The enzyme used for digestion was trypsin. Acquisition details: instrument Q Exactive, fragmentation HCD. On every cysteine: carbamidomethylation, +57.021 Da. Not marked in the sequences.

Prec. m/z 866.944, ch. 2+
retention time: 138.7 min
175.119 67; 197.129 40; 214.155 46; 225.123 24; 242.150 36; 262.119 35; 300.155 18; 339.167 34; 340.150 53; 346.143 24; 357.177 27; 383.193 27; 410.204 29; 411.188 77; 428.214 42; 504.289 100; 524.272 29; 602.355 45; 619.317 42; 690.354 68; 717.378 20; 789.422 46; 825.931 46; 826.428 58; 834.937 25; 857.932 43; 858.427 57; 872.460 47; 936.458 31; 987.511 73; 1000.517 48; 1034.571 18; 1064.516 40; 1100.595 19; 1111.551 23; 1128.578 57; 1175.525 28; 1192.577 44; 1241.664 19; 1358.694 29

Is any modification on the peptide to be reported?
Reportable modification: yes; oxidation on M8.

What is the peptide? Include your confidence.
QLDALQQM(+15.99)VADSNKR
How sure: high, 90%

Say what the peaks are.
y1 (175.119), a2 (214.155), b2-NH3 (225.123), b2 (242.150), int LDA (300.155), b3-H2O (339.167), b3-NH3 (340.150), b3 (357.177), b4-H2O (410.204), b4-NH3 (411.188), b4 (428.214), y4 (504.289), b5-NH3 (524.272), y5 (619.317), y6 (690.354), y7 (789.422), parent-CH4SO 2+ (834.937), parent-H2O 2+ (857.932), parent-NH3 2+ (858.427), y8-CH4SO (872.460), y8 (936.458), y9-CH4SO (1000.517), y9 (1064.516), y10-CH4SO (1128.578), y10 (1192.577), y11-CH4SO (1241.664), y12-H2O (1358.694)

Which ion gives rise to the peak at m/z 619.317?
m/z 619.317 corresponds to y5, i.e. the last 5 residues (DSNKR), charge 1+.

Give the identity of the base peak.
It is y4 at m/z 504.289: the last 4 residues (SNKR), charge 1+.

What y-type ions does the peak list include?
y1, y4, y5, y6, y7, y8, y9 and y10.

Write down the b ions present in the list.
b2, b3 and b4.